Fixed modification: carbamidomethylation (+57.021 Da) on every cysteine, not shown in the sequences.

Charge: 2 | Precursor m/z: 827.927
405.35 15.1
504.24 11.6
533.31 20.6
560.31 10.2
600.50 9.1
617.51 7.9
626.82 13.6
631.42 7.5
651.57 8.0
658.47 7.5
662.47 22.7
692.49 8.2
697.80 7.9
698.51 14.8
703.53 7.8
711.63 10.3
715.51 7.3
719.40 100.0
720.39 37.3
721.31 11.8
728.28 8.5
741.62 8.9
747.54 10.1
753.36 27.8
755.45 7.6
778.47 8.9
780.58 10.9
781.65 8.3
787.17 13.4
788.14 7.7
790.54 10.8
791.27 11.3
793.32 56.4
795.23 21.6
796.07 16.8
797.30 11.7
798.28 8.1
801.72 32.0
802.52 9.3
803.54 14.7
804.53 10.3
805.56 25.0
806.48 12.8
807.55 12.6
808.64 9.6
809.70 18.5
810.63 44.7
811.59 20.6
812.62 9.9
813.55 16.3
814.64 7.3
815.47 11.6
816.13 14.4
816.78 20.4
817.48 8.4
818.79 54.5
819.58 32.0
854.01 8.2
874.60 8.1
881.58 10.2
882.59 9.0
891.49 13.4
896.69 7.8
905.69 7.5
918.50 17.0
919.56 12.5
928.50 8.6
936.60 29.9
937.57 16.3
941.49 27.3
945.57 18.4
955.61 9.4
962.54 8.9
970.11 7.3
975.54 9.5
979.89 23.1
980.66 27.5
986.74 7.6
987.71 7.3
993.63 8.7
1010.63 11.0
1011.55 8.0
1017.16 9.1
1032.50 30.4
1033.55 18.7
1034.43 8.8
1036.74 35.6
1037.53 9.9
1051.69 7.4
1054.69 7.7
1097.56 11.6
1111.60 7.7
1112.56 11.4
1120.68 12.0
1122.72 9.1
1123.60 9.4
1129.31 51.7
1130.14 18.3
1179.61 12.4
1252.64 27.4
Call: FLSQFSLIGETQER, probability 99%
Molecular formula: C74H115N19O24; Theoretical neutral mass: 1653.8362 Da; Share of listed intensity explained: 26%; Bond coverage: 6 of 13; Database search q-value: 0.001; Neutral mass: 1653.839 Da
Explained peaks: 719.40 y6, 818.79 parent-H2O++, 720.39 y6 isotope, 1032.50 y9, 936.60 b8, 662.47 y5, 533.31 y4, 1033.55 y9 isotope, 945.57 y8, 937.57 b8 isotope, 1179.61 y10, 815.47 y7-NH3, 975.54 b9-H2O, 1122.72 b10, 993.63 b9, 928.50 y8-NH3, 692.49 b6-H2O

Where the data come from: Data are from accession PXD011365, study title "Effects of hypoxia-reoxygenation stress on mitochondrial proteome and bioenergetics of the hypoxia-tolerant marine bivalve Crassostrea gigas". The sample was sourced from Magallana gigas. The sample: material: gill mitochondria; extract: phosphoprotein-enriched mitochondrial proteins. Digestion was done with trypsin. Fragment masses are of low resolution, good to about 0.5 m/z.